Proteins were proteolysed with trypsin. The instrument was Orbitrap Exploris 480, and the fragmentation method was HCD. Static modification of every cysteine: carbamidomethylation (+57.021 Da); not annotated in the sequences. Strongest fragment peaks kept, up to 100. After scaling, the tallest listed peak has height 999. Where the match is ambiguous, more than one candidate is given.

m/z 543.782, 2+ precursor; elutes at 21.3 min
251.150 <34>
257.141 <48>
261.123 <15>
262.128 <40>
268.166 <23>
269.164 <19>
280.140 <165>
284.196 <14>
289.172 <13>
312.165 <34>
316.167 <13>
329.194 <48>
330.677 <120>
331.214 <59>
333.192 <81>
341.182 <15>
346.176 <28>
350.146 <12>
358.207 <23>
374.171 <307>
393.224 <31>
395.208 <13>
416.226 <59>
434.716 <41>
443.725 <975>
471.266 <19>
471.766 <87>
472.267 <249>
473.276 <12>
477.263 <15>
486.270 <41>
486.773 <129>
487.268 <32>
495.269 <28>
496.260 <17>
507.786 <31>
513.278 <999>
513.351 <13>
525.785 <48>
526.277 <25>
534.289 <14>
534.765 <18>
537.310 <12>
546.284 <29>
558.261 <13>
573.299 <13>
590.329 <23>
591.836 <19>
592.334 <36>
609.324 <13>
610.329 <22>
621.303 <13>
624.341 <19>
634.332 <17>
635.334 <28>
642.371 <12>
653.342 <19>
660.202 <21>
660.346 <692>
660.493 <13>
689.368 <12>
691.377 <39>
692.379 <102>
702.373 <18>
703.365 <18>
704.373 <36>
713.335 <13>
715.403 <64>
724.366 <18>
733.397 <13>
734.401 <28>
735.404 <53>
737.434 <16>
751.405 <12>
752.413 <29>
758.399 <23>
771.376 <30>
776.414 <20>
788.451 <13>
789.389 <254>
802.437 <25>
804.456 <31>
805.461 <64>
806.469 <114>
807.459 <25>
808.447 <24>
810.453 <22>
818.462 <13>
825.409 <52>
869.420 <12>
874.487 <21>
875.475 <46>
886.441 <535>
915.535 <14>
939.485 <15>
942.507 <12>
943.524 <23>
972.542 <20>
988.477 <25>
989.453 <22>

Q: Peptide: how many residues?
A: The peptide is 10 residues long.

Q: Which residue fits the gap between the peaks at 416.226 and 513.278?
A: With a residue mass of 97.053, proline (P) matches the gap of 97.052.

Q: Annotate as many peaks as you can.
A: 329.194 is y3 | 416.226 is y4 | 513.278 is y5 | 257.141 is y5^2 | 660.346 is y6 | 330.677 is y6^2 | 789.389 is y7 | 886.441 is y8 | 443.725 is y8^2 | 312.165 is y3-NH3 | 495.269 is y5-H2O | 771.376 is y7-H2O | 869.420 is y8-NH3 | 434.716 is y8-H2O^2 | 374.171 is internal-PEF

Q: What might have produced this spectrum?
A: {"SLPEFPSPGR": "99%"}

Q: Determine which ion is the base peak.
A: m/z 513.278 corresponds to y5, i.e. the last 5 residues (PSPGR), charge 1+.